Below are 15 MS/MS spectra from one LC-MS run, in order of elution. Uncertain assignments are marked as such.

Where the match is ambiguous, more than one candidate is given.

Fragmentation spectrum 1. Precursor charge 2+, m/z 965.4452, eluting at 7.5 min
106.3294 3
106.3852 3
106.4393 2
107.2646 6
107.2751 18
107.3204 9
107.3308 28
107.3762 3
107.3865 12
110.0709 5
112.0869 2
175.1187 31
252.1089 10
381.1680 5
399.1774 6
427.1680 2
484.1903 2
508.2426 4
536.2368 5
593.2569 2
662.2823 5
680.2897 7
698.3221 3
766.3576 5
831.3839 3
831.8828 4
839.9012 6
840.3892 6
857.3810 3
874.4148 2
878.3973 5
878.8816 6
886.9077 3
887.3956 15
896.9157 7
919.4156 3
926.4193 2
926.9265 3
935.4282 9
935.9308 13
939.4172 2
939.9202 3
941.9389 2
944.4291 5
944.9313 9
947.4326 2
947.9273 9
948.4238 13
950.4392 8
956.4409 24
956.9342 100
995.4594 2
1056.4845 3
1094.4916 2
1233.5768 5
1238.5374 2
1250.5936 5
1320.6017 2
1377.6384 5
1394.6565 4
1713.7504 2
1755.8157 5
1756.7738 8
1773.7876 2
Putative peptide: HNFHGSPAAHGSMMHRR
Probability correct: 99%
Other possibilities: none found
Annotated peaks: y1 at 175.1187, y7 at 874.4148, y11 at 1250.5936, y13 at 1394.6565, y14++ at 766.3576, y15++ at 839.9012, y16++ at 896.9157, b2 at 252.1089, b3 at 399.1774, b4 at 536.2368, b5 at 593.2569, b6 at 680.2897, b9 at 919.4156, b10 at 1056.4845, b16++ at 878.3973, y7-NH3 at 857.3810, y11-NH3 at 1233.5768, y12-NH3 at 1320.6017, y13-NH3 at 1377.6384, y15-NH3++ at 831.3839, b3-H2O at 381.1680, b6-H2O at 662.2823, a4 at 508.2426, p-H2O++ at 956.4409, p-NH3++ at 956.9342, Imm-H at 110.0709, Imm-R-NH3 at 112.0869, y15-NH3++ M+1 at 831.8828

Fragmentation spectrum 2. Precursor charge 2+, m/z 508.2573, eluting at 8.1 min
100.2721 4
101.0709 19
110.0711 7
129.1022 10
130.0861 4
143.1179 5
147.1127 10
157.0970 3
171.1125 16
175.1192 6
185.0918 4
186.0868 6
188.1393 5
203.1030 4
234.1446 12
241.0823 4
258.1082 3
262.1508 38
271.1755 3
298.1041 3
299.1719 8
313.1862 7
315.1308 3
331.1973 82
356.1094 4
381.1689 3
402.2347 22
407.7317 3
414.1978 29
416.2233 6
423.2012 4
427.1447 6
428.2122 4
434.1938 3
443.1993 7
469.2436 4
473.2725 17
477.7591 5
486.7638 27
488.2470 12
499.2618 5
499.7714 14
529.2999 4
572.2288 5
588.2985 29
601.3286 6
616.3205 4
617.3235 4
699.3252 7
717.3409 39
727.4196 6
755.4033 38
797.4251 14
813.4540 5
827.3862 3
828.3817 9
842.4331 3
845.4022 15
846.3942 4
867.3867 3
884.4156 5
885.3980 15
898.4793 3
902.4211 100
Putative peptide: IGQEDAAPSK
Probability correct: 99%
Other possibilities: none found
Annotated peaks: y1 at 147.1127, y2 at 234.1446, y3 at 331.1973, y4 at 402.2347, y5 at 473.2725, y6 at 588.2985, y7 at 717.3409, y8 at 845.4022, y8++ at 423.2012, y9 at 902.4211, b2 at 171.1125, b3 at 299.1719, b4 at 428.2122, y1-H2O at 129.1022, y1-NH3 at 130.0861, y3-H2O at 313.1862, y7-H2O at 699.3252, y8-H2O at 827.3862, y8-H2O++ at 414.1978, y9-H2O at 884.4156, y9-NH3 at 885.3980, y9-NH3++ at 443.1993, a2 at 143.1179, a3 at 271.1755, int. PS-CO at 157.0970, int. PS at 185.0918, int. GQ at 186.0868, int. QE at 258.1082, int. GQE at 315.1308, Imm-Q at 101.0709
Looks chimeric with: TTGRIPESR [z=2] - y1 at 175.1192, b2 at 203.1030, y2 at 262.1508, b4 at 416.2233, y4 at 488.2470, y5 at 601.3286, b7 at 755.4033, b8 at 842.4331

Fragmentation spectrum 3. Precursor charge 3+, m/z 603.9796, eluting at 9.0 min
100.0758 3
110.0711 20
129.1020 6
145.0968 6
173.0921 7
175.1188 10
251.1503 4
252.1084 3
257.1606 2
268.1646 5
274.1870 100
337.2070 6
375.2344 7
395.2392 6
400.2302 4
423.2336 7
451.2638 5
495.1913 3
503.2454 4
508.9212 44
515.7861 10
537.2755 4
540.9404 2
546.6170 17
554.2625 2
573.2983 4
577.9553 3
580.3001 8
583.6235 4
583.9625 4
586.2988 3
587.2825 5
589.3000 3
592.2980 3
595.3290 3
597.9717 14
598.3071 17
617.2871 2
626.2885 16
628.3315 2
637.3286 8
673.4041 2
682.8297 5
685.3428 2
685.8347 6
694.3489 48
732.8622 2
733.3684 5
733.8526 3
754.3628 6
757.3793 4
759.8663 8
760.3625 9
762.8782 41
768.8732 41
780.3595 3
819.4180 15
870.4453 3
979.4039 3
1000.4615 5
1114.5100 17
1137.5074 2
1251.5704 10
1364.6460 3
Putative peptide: ATLHNQDEIDRKDVR
Probability correct: 99%
Other possibilities: none found
Annotated peaks: y1 at 175.1188, y2 at 274.1870, y5 at 673.4041, y5++ at 337.2070, y7++ at 451.2638, y8++ at 515.7861, y9++ at 573.2983, y10++ at 637.3286, y11++ at 694.3489, y12++ at 762.8782, y12+++ at 508.9212, y13++ at 819.4180, y13+++ at 546.6170, y14+++ at 580.3001, b2 at 173.0921, b4 at 423.2336, b5 at 537.2755, b7 at 780.3595, b10 at 1137.5074, b13++ at 768.8732, y2-NH3 at 257.1606, y11-H2O++ at 685.3428, y11-NH3++ at 685.8347, y12-NH3++ at 754.3628, b3-H2O at 268.1646, b13-H2O++ at 759.8663, b13-NH3++ at 760.3625, a2 at 145.0968, a4 at 395.2392, p-H2O+++ at 597.9717, p-NH3+++ at 598.3071, int. LH at 251.1503, int. HN at 252.1084, int. DRK at 400.2302, int. HNQD at 495.1913, Imm-H at 110.0711

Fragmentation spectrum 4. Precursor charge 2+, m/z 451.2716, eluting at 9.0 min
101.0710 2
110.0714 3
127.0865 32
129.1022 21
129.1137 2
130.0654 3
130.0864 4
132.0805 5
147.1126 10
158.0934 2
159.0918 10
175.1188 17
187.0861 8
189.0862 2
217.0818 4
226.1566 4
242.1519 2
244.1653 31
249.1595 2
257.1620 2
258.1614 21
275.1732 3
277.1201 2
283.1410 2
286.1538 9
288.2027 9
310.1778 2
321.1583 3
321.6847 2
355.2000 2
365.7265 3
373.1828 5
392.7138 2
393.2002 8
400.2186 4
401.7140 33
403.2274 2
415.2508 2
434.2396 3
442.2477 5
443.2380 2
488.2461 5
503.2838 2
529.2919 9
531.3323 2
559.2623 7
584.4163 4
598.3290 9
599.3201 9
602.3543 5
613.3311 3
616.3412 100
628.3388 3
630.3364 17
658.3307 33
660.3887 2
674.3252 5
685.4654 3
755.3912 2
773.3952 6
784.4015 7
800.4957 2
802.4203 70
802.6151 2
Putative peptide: TDTPVLKK
Probability correct: 90%
Other possibilities: none found
Annotated peaks: y1 at 147.1126, y5 at 584.4163, y6 at 685.4654, y7 at 800.4957, b2 at 217.0818, y1-H2O at 129.1022, y1-NH3 at 130.0864, a2 at 189.0862
Looks chimeric with: VWSREPK [z=2] - y2 at 244.1653, b4 at 529.2919, y5 at 616.3412, b5 at 658.3307, b6 at 755.3912, y6 at 802.4203

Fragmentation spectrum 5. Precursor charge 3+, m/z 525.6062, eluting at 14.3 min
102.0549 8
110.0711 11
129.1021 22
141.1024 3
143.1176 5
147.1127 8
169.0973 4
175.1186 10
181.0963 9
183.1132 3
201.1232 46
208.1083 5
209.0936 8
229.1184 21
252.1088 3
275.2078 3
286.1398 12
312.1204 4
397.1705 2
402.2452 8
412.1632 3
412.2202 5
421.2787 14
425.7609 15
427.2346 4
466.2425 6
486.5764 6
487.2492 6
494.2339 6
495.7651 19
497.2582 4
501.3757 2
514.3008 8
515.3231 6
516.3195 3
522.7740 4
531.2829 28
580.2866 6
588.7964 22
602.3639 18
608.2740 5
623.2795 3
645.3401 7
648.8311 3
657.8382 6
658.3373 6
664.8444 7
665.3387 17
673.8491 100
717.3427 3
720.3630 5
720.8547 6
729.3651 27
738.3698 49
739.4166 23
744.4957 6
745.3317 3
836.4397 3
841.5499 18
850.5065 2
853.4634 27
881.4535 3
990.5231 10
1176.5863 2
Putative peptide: VEGLDAHNHSIQVR
Probability correct: 50%
Other possibilities: VEGLDAHNHSLQVR [50%]
These differ only by I and L, which have the same mass.
Annotated peaks (top candidate): y1 at 175.1186, y3 at 402.2452, y5 at 602.3639, y6 at 739.4166, y7 at 853.4634, y7++ at 427.2346, y8 at 990.5231, y8++ at 495.7651, y9++ at 531.2829, y10 at 1176.5863, y10++ at 588.7964, y11++ at 645.3401, y12++ at 673.8491, y13++ at 738.3698, b2 at 229.1184, b3 at 286.1398, y7-NH3 at 836.4397, y8-NH3++ at 487.2492, y9-NH3++ at 522.7740, y10-NH3++ at 580.2866, y12-H2O++ at 664.8444, y12-NH3++ at 665.3387, y13-H2O++ at 729.3651, a2 at 201.1232, int. HN at 252.1088, int. HSIQ at 466.2425, Imm-E at 102.0549, Imm-H at 110.0711

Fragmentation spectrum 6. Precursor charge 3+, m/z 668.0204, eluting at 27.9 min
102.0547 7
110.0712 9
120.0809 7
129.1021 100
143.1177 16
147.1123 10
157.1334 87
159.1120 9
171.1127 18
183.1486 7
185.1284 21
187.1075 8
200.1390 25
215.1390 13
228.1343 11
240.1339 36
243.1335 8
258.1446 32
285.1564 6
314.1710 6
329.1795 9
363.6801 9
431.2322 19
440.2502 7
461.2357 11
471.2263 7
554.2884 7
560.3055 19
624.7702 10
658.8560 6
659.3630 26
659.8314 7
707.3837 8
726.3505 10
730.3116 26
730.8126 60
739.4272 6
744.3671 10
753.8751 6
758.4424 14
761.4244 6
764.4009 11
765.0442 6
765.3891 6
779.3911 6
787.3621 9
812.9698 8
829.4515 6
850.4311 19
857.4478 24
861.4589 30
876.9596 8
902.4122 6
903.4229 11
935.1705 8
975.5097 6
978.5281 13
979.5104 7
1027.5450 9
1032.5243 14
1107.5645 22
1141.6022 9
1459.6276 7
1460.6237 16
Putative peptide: RGETNVSLLGNPGFAQSVR
Probability correct: 90%
Other possibilities: none found
Annotated peaks: y5 at 560.3055, y6 at 707.3837, y7 at 764.4009, y8 at 861.4589, y8++ at 431.2322, y9 at 975.5097, y10 at 1032.5243, b7 at 744.3671, b8 at 857.4478, b10 at 1027.5450, b11 at 1141.6022, b7-H2O at 726.3505, b7-H2O++ at 363.6801, a8 at 829.4515, Imm-E at 102.0547, Imm-F at 120.0809
Looks chimeric with: NIEKALENFEK [z=2] - y1 at 147.1123, b2 at 228.1343, y6 at 779.3911, y7 at 850.4311, y8 at 978.5281, y9 at 1107.5645

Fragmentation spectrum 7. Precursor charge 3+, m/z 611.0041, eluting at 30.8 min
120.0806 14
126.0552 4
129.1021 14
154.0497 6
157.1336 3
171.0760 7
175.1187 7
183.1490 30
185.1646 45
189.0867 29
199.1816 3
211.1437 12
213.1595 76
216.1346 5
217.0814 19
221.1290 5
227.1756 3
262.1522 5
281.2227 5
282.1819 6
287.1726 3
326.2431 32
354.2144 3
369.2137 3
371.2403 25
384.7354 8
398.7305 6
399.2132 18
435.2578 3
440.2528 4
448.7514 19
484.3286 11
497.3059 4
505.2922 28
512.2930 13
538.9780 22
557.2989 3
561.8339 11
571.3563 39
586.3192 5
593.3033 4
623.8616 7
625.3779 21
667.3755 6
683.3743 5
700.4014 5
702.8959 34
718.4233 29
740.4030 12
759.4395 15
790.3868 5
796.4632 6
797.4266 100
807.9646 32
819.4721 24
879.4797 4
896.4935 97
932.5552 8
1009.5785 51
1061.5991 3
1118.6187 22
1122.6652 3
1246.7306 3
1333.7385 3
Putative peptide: SEPIASKGEITFSLPVR
Probability correct: 99%
Other possibilities: none found
Annotated peaks: y1 at 175.1187, y3 at 371.2403, y4 at 484.3286, y5 at 571.3563, y6 at 718.4233, y7 at 819.4721, y8 at 932.5552, y9 at 1061.5991, y10 at 1118.6187, y11++ at 623.8616, y12 at 1333.7385, y12++ at 667.3755, y13++ at 702.8959, y14++ at 759.4395, y15++ at 807.9646, y15+++ at 538.9780, b2 at 217.0814, b11++ at 557.2989, y3-NH3 at 354.2144, a2 at 189.0867, int. PIA at 282.1819, int. ASK at 287.1726, int. PIAS at 369.2137, int. PIASK at 497.3059, Imm-F at 120.0806
Looks chimeric with: VLIVGDILHSR [z=2] - b2 at 213.1595, y2 at 262.1522, b3 at 326.2431, y3 at 399.2132, y4 at 512.2930, y5 at 625.3779, y6 at 740.4030, y7 at 797.4266, y8 at 896.4935, y9 at 1009.5785, y10 at 1122.6652

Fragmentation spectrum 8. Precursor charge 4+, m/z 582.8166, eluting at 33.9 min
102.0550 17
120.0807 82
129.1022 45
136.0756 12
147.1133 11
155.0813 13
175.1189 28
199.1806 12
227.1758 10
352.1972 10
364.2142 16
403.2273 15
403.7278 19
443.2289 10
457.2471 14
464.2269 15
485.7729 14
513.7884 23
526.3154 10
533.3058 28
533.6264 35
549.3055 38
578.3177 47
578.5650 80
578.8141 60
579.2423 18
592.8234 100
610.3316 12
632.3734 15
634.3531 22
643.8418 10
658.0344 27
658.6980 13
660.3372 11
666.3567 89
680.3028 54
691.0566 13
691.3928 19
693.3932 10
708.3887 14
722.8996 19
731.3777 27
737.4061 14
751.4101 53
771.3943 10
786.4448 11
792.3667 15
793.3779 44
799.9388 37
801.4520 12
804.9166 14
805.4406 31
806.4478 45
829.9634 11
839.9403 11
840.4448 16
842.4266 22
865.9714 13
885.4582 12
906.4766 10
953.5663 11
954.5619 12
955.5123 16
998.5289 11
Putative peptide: QEVAGIEKSIRDVEAAVETKR
Probability correct: 90%
Other possibilities: none found
Annotated peaks: y1 at 175.1189, y4 at 533.3058, y5 at 632.3734, y13++ at 737.4061, y14++ at 801.4520, y15++ at 865.9714, y17+++ at 634.3531, y18+++ at 658.0344, y19+++ at 691.0566, b15-NH3++ at 804.9166, b16-H2O++ at 839.9403, p-H2O++++ at 578.3177, p-NH3++++ at 578.5650, Imm-E at 102.0550, p-NH3++++ M+1 at 578.8141, y19+++ M+1 at 691.3928, b16-H2O++ M+1 at 840.4448

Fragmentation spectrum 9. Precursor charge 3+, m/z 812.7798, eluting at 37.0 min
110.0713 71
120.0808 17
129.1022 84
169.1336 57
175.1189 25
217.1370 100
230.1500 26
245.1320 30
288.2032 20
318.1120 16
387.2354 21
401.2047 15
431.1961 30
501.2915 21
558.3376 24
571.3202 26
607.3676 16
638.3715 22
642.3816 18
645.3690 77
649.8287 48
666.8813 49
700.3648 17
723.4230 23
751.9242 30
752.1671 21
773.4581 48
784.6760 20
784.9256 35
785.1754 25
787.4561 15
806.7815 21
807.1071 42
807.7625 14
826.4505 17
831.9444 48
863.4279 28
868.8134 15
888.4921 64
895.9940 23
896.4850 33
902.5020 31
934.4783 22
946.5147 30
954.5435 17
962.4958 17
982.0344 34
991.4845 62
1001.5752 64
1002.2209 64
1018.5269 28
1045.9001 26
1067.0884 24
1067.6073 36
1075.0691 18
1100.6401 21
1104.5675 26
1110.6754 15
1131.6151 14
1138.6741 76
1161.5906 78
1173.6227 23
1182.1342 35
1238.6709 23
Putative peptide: QVAARPLAFLAHGLGAYEGPELR
Probability correct: 99%
Other possibilities: none found
Annotated peaks: y1 at 175.1189, y2 at 288.2032, y5 at 571.3202, y6 at 700.3648, y7 at 863.4279, y9 at 991.4845, y10 at 1104.5675, y11 at 1161.5906, y12++ at 649.8287, b9 at 954.5435, b11 at 1138.6741, b12++ at 638.3715, b13++ at 666.8813, b14++ at 723.4230, b16++ at 787.4561, b21++ at 1075.0691, b22++ at 1131.6151, a11 at 1110.6754, p-H2O+++ at 806.7815, p-NH3+++ at 807.1071, Imm-H at 110.0713, Imm-F at 120.0808
Looks chimeric with: IMGEITKITEGIATKGNYDLVLDKSAQALR [z=4] - b2 at 245.1320, b4 at 431.1961, y5 at 558.3376, y6 at 645.3690, y7 at 773.4581, y8 at 888.4921, y9 at 1001.5752, y10 at 1100.6401, b11 at 1173.6227

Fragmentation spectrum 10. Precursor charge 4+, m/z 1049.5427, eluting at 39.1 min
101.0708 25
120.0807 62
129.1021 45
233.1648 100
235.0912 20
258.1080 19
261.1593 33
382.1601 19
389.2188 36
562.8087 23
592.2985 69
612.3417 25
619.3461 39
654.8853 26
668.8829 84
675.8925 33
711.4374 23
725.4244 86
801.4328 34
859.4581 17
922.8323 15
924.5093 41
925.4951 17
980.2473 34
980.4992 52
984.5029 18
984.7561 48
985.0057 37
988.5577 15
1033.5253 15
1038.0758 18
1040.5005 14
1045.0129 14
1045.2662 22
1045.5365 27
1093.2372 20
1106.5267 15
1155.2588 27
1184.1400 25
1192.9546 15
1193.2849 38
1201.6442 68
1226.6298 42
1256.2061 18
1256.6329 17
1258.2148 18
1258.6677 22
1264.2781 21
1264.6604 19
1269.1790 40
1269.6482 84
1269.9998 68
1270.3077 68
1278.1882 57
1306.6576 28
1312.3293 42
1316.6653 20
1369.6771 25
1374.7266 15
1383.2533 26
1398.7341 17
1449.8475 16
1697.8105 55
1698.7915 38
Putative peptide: FIQETLADFRESGADLPDDVKPEYAEIEAQLSLKTKK
Probability correct: 90%
Other possibilities: none found
Annotated peaks: y16++ at 924.5093, y17++ at 988.5577, y21++ at 1201.6442, y21+++ at 801.4328, y29+++ at 1093.2372, y31+++ at 1155.2588, y32+++ at 1192.9546, y33+++ at 1226.6298, y34+++ at 1269.6482, y35+++ at 1312.3293, y35++++ at 984.5029, b2 at 261.1593, b3 at 389.2188, y1-H2O at 129.1021, a2 at 233.1648, Imm-Q at 101.0708, Imm-F at 120.0807, y35++++ M+1 at 984.7561, y35++++ M+2 at 985.0057, y32+++ M+1 at 1193.2849
Looks chimeric with: RPENEGKTIVVLLPDTGDRYLSTPLFTD [z=3] - y2 at 235.0912, y3 at 382.1601, y5 at 592.2985, b13 at 1449.8475, y15 at 1697.8105

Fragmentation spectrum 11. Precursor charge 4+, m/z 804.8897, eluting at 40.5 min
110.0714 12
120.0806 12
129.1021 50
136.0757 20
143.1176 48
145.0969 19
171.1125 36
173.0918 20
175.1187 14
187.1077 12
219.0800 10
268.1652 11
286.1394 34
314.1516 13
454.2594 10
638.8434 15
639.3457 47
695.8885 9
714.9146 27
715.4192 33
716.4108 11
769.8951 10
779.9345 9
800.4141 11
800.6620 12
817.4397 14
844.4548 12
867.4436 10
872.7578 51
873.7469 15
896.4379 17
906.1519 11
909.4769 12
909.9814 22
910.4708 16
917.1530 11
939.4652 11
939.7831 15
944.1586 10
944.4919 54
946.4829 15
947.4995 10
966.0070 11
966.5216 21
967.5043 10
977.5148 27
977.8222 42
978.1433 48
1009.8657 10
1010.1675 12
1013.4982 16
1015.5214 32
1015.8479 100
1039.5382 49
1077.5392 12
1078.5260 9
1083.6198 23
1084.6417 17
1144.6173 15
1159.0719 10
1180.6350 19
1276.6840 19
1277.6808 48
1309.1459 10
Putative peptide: ATLDEAPMAYKDGESVLDNIHETAEIVER
Probability correct: 90%
Other possibilities: none found
Annotated peaks: y1 at 175.1187, y7 at 817.4397, y8 at 946.4829, y13++ at 769.8951, y18++ at 1013.4982, y19++ at 1077.5392, y20++ at 1159.0719, y23+++ at 872.7578, y25+++ at 939.4652, b2 at 173.0918, b17++ at 896.4379, y7-NH3 at 800.4141, b3-H2O at 268.1652, a2 at 145.0969, Imm-H at 110.0714, Imm-Y at 136.0757

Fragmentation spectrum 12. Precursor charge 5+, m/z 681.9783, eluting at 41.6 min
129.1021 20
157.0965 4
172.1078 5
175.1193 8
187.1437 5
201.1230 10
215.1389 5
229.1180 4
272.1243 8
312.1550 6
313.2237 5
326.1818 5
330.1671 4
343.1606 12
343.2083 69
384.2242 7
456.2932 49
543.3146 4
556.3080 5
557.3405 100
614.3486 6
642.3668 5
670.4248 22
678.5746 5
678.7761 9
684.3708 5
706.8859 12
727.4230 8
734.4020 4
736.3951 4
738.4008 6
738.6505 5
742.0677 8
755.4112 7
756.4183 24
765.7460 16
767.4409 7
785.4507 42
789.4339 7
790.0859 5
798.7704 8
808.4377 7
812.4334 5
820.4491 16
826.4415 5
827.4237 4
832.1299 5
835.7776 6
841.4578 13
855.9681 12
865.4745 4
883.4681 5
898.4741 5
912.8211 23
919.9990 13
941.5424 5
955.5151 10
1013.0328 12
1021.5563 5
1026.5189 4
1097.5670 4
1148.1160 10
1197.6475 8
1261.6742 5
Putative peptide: KAITEALDAKLEEVQAQADKAAVAGVDLTLPAR
Probability correct: 99%
Other possibilities: none found
Annotated peaks: y1 at 175.1193, y3 at 343.2083, y3++ at 172.1078, y4 at 456.2932, y5 at 557.3405, y6 at 670.4248, y7 at 785.4507, y9 at 941.5424, b3 at 313.2237, b5 at 543.3146, b6 at 614.3486, b12++ at 642.3668, b13++ at 706.8859, b14++ at 756.4183, b15++ at 820.4491, b16++ at 855.9681, b17++ at 919.9990, b18++ at 955.5151, b19++ at 1013.0328, b21+++ at 742.0677, b22++ at 1148.1160, b22+++ at 765.7460, b23++ at 1197.6475, b23+++ at 798.7704, b25++ at 1261.6742, b25+++ at 841.4578, b27+++ at 912.8211, y3-NH3 at 326.1818, y7-H2O at 767.4409, y7-H2O++ at 384.2242, p-NH3^5 at 678.5746, int. GV-CO at 129.1021, int. GV at 157.0965, int. IT-CO at 187.1437, int. LD-CO at 201.1230, int. IT at 215.1389, int. LD at 229.1180, int. GVD at 272.1243, int. DLT-H2O at 312.1550, int. DLT at 330.1671, int. AGVD at 343.1606, p-NH3^5 M+1 at 678.7761

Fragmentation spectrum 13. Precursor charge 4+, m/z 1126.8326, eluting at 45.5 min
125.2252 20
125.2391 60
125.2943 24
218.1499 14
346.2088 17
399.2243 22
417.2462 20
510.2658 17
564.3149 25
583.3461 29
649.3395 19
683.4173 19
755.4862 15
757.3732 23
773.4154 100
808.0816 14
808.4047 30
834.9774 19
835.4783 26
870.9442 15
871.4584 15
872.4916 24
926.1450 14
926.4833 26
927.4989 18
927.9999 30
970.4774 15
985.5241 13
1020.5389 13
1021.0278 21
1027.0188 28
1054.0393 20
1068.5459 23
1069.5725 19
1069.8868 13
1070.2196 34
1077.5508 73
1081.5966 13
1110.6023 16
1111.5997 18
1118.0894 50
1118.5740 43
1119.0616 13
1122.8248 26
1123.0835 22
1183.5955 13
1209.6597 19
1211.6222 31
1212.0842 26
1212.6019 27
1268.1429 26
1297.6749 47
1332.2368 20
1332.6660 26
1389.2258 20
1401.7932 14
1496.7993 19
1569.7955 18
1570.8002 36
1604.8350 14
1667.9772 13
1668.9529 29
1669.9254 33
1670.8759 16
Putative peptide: YNDRPWVGIQFHPESILTPNGLQLLGNFPDNVVPSGQKEK
Probability correct: 90%
Other possibilities: none found
Annotated peaks: y7 at 773.4154, y8 at 872.4916, y12 at 1297.6749, y12++ at 649.3395, y15++ at 808.4047, y18++ at 985.5241, b12++ at 757.3732, b16++ at 970.4774, b17++ at 1027.0188, b18++ at 1077.5508, b21+++ at 808.0816, b22++ at 1268.1429, b24+++ at 926.1450, b28+++ at 1069.8868, y11-NH3 at 1183.5955, b18-H2O++ at 1068.5459, int. PNGLQ at 510.2658, b24+++ M+1 at 926.4833, b28+++ M+1 at 1070.2196
Looks chimeric with: VLADLAVSDEKAFDVIFAQAK [z=2] - y2 at 218.1499, y3 at 346.2088, b4 at 399.2243, y4 at 417.2462, y5 at 564.3149, b6 at 583.3461

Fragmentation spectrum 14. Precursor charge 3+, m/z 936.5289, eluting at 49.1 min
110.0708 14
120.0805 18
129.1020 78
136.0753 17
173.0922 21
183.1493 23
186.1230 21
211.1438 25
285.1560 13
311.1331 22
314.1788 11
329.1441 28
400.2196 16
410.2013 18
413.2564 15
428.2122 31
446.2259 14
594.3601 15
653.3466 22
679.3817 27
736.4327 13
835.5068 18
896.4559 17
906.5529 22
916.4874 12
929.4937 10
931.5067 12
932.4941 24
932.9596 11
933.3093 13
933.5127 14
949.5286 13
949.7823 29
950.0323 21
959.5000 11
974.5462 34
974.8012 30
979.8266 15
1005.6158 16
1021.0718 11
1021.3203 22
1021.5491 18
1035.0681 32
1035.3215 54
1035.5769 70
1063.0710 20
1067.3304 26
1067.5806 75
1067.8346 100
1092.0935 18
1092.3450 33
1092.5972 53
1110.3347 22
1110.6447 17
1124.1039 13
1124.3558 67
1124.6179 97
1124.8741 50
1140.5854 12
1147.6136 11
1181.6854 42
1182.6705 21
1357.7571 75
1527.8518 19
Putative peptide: TASSVPILNGVAAVAVPLSEDDLKLISK
Probability correct: 60%
Other possibilities: none found
Annotated peaks: y10 at 1147.6136, y12 at 1357.7571, y12++ at 679.3817, y14 at 1527.8518, y23++ at 1181.6854, b2 at 173.0922, b5 at 446.2259, y1-H2O at 129.1020, b4-H2O at 329.1441, b5-H2O at 428.2122, b12-H2O at 1092.5972

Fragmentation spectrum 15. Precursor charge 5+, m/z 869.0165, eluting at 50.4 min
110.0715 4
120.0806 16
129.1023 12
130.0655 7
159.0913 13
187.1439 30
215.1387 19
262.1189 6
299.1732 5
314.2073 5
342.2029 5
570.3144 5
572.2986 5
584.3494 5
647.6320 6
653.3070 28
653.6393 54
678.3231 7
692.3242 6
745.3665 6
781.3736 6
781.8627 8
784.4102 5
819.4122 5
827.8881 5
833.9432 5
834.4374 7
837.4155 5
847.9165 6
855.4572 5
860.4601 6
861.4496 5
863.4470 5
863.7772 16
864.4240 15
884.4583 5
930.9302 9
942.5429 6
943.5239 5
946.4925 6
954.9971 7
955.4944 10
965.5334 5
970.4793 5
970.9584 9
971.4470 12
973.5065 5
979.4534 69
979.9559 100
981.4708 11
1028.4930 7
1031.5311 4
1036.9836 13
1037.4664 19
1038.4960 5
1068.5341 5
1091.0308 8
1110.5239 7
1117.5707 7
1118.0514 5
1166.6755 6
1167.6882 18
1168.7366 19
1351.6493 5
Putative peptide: TIVEEGPDAIRELLEWGVNFDPGNQGEDYELAREGGHTK
Probability correct: 90%
Other possibilities: none found
Annotated peaks: y7 at 784.4102, y8 at 855.4572, y14++ at 781.3736, y17++ at 930.9302, y18++ at 979.4534, y18+++ at 653.3070, y19++ at 1036.9836, y20++ at 1110.5239, b2 at 215.1387, b3 at 314.2073, b5 at 572.2986, b17++ at 954.9971, y1-H2O at 129.1023, y18-NH3++ at 970.9584, b17-NH3++ at 946.4925, a2 at 187.1439, int. IVE at 342.2029, Imm-H at 110.0715, Imm-F at 120.0806, Imm-W at 159.0913, y18+++ M+1 at 653.6393, b17++ M+1 at 955.4944, y18++ M+1 at 979.9559

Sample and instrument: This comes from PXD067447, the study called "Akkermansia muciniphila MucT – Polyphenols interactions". Biological source: Akkermansia muciniphila ATCC BAA-835. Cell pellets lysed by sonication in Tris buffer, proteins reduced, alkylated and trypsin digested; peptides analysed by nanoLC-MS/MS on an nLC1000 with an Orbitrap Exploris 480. The sample: strain: MucT (ATCC BAA-835); material: cells; medium: basal medium; treatment: vehicle control; time: 21 h. The peptides come from proteins digested with trypsin. Run on Orbitrap Exploris 480, fragmented with HCD.